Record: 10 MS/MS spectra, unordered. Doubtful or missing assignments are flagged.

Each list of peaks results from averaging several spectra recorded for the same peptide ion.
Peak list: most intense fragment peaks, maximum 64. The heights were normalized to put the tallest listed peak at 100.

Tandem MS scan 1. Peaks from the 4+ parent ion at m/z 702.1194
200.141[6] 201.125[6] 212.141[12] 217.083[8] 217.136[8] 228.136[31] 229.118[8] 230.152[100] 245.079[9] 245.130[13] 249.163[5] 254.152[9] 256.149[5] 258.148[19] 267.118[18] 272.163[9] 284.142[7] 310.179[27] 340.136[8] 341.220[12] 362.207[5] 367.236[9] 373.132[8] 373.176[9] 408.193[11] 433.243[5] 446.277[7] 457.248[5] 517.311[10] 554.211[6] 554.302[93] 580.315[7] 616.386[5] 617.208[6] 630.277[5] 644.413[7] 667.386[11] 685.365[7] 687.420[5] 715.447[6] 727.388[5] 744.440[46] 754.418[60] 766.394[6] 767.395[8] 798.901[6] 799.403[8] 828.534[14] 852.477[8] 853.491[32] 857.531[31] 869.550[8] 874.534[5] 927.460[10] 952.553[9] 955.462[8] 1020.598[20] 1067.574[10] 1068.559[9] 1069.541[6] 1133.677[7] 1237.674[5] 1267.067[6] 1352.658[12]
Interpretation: (+71.04)-SVDEQEDKPLKVEGIDVVSLPFYK, 99%
Elemental formula: C127H201N29O42
Calculated monoisotopic mass: 2804.4484 Da
Identified fragments: 230.152 -> a2, 554.302 -> y4, 754.418 -> y6, 853.491 -> y7, 310.179 -> y2, 258.148 -> b2, 245.130 -> internal PF, 408.193 -> internal PFY, 667.386 -> y5, 1067.574 -> y9, 927.460 -> b16^2+, 373.176 -> b3, 1068.559 -> y9 isotope, 245.079 -> internal DE, 952.553 -> y8, 217.136 -> internal PF-CO, 217.083 -> internal DE-CO, 229.118 -> internal VE, 373.132 -> internal DEQ, 580.315 -> b15^3+, 201.125 -> internal SL, 1237.674 -> y11, 630.277 -> b5, 457.248 -> y3

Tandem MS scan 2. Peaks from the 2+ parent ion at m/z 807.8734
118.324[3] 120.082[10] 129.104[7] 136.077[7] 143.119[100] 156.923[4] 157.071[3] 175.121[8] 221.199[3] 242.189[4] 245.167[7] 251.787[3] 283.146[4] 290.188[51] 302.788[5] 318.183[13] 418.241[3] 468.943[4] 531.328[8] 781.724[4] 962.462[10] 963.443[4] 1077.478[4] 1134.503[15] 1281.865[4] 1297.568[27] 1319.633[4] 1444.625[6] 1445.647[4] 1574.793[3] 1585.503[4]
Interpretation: (+57.02)-IFYGDSDNDITAAR, 99%
Elemental formula: C69H103N19O26
Calculated monoisotopic mass: 1613.7322 Da
Identified fragments: 143.119 -> a1, 290.188 -> a2, 1297.568 -> y12, 1134.503 -> y11, 318.183 -> b2, 962.462 -> y9, 120.082 -> immonium F, 531.328 -> y5, 175.121 -> y1, 136.077 -> immonium Y, 1444.625 -> y13, 1445.647 -> y13 isotope, 1077.478 -> y10, 418.241 -> y4

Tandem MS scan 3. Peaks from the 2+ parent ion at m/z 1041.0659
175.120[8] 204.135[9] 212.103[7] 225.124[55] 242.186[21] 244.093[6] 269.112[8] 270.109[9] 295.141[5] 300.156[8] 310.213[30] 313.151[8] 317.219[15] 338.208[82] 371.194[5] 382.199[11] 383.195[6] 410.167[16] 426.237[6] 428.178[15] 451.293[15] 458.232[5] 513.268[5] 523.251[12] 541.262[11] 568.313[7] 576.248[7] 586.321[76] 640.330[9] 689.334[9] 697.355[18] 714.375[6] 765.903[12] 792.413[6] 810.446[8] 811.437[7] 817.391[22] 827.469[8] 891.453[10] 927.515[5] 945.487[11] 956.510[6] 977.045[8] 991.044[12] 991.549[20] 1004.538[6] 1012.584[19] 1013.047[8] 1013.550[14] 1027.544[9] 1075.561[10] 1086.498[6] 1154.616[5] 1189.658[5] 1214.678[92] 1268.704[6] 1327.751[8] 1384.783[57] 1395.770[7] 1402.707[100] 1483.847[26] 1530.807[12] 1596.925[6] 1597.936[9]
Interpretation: (+57.02)-DPNTLVGLPLIALC(+57.02)QMLR, 55%; D(+57.02)PNTLVGLPLIALC(+57.02)QMLR, 35%; DPNTLVGLPLIALC(+57.02)QM(+57.02)LR, 5%
Too few site-determining ions to place the modification firmly.
Identified fragments (first sequence): 1214.678 -> y10, 1384.783 -> y12, 1483.847 -> y13, 697.355 -> b6, 891.453 -> y7, 1597.936 -> y14 isotope, 270.109 -> b2, 1327.751 -> y11, 313.151 -> internal PNT, 175.120 -> y1, 1596.925 -> y14, 1004.538 -> y8, 426.237 -> internal PNTL, 295.141 -> internal PNT-H2O

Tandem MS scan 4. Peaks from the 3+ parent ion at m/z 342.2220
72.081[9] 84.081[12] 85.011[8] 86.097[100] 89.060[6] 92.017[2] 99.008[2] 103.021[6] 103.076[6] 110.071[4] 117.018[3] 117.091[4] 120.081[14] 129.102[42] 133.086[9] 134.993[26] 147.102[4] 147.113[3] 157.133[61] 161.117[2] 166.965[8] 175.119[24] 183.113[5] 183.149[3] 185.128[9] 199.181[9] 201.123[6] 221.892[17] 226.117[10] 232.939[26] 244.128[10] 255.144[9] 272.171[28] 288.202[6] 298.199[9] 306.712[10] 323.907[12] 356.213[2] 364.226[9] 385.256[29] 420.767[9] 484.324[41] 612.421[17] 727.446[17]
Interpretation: ALLDKVLPR, 99%
Elemental formula: C47H85N13O12
Calculated monoisotopic mass: 1023.6441 Da
Identified fragments: 86.097 -> immonium L/I, 157.133 -> a2, 484.324 -> y4, 385.256 -> y3, 272.171 -> y2, 175.119 -> y1, 727.446 -> y6, 612.421 -> y5, 84.081 -> immonium K-NH3, 306.712 -> y5^2+, 244.128 -> internal DK, 364.226 -> y6^2+, 185.128 -> b2, 72.081 -> immonium V, 255.144 -> y2-NH3, 420.767 -> y7^2+, 298.199 -> y5-NH3^2+

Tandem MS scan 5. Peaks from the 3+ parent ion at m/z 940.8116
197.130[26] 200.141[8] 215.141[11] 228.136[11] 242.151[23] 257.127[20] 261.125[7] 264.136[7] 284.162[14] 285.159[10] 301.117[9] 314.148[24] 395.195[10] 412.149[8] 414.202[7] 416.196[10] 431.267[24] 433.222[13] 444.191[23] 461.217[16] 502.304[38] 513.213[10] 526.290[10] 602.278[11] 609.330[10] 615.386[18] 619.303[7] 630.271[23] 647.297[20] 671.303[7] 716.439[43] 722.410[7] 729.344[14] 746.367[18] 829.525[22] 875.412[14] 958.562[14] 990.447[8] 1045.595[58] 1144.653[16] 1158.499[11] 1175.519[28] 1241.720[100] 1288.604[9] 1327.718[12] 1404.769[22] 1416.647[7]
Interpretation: (+57.02)-GAAGFWVENGEIQYPVSEITIAGNLK, 99%
Elemental formula: C128H194N32O40
Calculated monoisotopic mass: 2819.4130 Da
Identified fragments: 1241.720 -> y12, 1045.595 -> y10, 716.439 -> y7, 502.304 -> y5, 1175.519 -> b11, 197.130 -> internal PV, 431.267 -> y4, 314.148 -> b4, 242.151 -> internal IQ, 829.525 -> y8, 1404.769 -> y13, 647.297 -> b6, 257.127 -> b3, 615.386 -> y6, 746.367 -> b7, 1144.653 -> y11, 461.217 -> b5, 875.412 -> b8, 958.562 -> y9, 284.162 -> internal PVS, 433.222 -> a5, 228.136 -> internal NL, 1158.499 -> b11-NH3, 215.141 -> internal IT, 526.290 -> internal PVSEI, 285.159 -> internal GNL, 1288.604 -> b12, 301.117 -> internal ENG, 200.141 -> internal NL-CO, 261.125 -> internal YP, 619.303 -> a6, 414.202 -> internal NGEI

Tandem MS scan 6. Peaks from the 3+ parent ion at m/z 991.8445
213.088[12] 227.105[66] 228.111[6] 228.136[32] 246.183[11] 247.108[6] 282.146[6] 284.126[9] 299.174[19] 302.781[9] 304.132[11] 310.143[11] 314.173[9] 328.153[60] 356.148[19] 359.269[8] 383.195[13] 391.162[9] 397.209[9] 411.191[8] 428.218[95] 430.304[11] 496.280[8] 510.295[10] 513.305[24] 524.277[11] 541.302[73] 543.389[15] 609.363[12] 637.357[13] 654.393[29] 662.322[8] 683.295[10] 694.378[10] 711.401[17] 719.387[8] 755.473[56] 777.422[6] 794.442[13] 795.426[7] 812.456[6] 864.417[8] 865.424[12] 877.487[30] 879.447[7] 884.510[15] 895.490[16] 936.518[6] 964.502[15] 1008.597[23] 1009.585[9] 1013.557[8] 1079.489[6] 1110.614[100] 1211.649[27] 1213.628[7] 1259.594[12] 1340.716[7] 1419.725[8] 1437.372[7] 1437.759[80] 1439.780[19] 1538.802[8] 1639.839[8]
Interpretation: (+58.01)-LGAEIIGTTLSGYTTPETPEEPDLALVK, 90%
Elemental formula: C132H213N29O48
Calculated monoisotopic mass: 2972.5118 Da
Identified fragments: 1110.614 -> y10, 1437.759 -> y13, 328.153 -> internal TPE, 755.473 -> y7, 1211.649 -> y11, 356.148 -> internal PEE, 884.510 -> y8, 543.389 -> y5, 637.357 -> b6-H2O, 609.363 -> internal PDLALV, 430.304 -> y4, 246.183 -> y2, 310.143 -> internal TPE-H2O, 524.277 -> b5-H2O, 694.378 -> b7-H2O, 683.295 -> internal PETPEE, 510.295 -> internal PDLAL, 314.173 -> internal AEI, 397.209 -> internal PDLA, 1639.839 -> y15, 1538.802 -> y14, 359.269 -> y3, 1419.725 -> y13-H2O, 411.191 -> b4-H2O, 1013.557 -> y9, 719.387 -> y13^2+, 1340.716 -> y12, 795.426 -> b8-H2O, 282.146 -> b3-H2O

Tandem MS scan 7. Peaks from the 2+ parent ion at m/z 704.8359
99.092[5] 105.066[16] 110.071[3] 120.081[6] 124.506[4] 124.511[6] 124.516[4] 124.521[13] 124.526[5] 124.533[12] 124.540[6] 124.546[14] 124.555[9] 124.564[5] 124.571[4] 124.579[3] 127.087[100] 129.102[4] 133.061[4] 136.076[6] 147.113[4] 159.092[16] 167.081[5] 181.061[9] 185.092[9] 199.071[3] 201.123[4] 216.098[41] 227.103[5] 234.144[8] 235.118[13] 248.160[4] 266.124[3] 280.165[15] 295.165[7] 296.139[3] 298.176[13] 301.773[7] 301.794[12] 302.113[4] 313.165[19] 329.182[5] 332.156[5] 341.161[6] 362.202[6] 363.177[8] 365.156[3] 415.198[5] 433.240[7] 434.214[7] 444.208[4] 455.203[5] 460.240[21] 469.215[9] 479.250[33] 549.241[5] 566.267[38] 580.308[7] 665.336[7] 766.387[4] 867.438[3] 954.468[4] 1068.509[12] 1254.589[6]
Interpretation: (+57.02)-PWNSTWFANTK, 99%
Elemental formula: C66H89N17O18
Calculated monoisotopic mass: 1407.6571 Da
Identified fragments: 127.087 -> a1, 313.165 -> a2, 159.092 -> immonium W, 1068.509 -> y9, 580.308 -> y5, 433.240 -> y4, 362.202 -> y3, 1254.589 -> y10, 120.081 -> immonium F, 341.161 -> b2, 455.203 -> b3, 129.102 -> y1-H2O, 954.468 -> y8, 248.160 -> y2, 766.387 -> y6, 147.113 -> y1, 867.438 -> y7

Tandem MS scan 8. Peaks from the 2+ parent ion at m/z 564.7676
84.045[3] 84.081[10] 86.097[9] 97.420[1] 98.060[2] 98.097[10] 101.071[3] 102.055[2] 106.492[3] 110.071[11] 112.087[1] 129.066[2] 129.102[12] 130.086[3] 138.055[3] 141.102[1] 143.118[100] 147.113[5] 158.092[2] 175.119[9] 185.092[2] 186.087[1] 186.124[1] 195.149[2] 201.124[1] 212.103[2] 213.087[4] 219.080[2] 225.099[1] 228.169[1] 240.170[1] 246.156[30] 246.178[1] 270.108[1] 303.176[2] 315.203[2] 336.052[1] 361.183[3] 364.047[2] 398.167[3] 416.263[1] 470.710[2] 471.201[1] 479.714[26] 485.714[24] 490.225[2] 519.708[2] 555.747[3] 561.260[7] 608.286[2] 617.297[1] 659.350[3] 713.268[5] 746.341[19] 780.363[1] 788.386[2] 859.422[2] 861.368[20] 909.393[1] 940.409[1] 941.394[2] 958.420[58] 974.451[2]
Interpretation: (+57.02)-IPDGQAEDAR, 99%
Elemental formula: C45H73N15O19
Calculated monoisotopic mass: 1127.5207 Da
Identified fragments: 143.118 -> a1, 958.420 -> y9, 246.156 -> y2, 479.714 -> y9^2+, 861.368 -> y8, 746.341 -> y7, 86.097 -> immonium L/I, 175.119 -> y1, 561.260 -> y5, 213.087 -> internal PD, 101.071 -> immonium Q, 84.045 -> immonium E-H2O, 361.183 -> y3, 398.167 -> internal PDGQ, 490.225 -> y4, 941.394 -> y9-NH3, 470.710 -> y9-H2O^2+, 102.055 -> immonium E, 158.092 -> y1-NH3, 185.092 -> internal PD-CO, 270.108 -> internal PDG, 112.087 -> immonium R-NH3, 940.409 -> y9-H2O, 471.201 -> y9-NH3^2+, 240.170 -> a2, 186.087 -> internal GQ

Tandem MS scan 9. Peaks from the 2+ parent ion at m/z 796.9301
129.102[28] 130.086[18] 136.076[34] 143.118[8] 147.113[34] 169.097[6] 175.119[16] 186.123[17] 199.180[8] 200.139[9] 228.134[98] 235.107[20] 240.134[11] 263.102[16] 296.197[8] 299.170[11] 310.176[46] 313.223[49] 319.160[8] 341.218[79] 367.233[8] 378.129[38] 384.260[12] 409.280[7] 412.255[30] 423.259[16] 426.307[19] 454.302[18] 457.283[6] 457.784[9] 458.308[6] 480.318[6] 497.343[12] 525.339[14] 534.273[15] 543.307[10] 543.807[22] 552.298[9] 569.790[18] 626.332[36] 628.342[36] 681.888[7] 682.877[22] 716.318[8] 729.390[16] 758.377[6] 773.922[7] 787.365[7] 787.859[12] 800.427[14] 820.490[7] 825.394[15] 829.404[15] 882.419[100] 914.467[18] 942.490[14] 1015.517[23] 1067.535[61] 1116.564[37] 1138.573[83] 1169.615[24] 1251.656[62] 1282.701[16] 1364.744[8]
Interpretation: GGLILAK(+58.01)GGSEELYK, 99%
Elemental formula: C71H117N17O24
Calculated monoisotopic mass: 1591.8457 Da
Identified fragments: 882.419 -> y8, 228.134 -> b3, 341.218 -> b4, 313.223 -> a4, 310.176 -> y2, 147.113 -> y1, 136.076 -> immonium Y, 129.102 -> y1-H2O, 426.307 -> a5, 130.086 -> y1-NH3, 454.302 -> b5, 423.259 -> y3, 825.394 -> y7, 525.339 -> b6, 497.343 -> a6, 552.298 -> y4, 200.139 -> a3

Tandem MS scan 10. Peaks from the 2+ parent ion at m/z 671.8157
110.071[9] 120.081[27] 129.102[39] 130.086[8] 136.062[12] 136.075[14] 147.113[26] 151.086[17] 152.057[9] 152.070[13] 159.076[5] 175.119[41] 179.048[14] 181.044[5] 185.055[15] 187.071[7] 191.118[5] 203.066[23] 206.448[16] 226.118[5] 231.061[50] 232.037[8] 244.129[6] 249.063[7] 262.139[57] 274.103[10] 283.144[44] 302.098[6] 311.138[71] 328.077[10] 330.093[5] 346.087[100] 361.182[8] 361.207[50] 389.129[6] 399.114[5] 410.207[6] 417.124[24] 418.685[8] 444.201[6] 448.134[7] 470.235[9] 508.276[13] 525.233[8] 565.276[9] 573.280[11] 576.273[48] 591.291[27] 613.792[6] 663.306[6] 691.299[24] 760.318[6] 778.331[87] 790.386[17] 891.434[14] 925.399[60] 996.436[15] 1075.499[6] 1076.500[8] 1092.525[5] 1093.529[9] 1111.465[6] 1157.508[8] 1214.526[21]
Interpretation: KGCYTGQEMVAR, 90%
Elemental formula: C55H91N17O18S2
Calculated monoisotopic mass: 1341.6169 Da
Identified fragments: 175.119 -> y1, 1214.526 -> y11, 790.386 -> y7, 891.434 -> y8, 136.075 -> immonium Y, 1157.508 -> y10, 663.306 -> precursor-NH3^2+

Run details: The specimen is from Escherichia coli. Frag. method: HCD.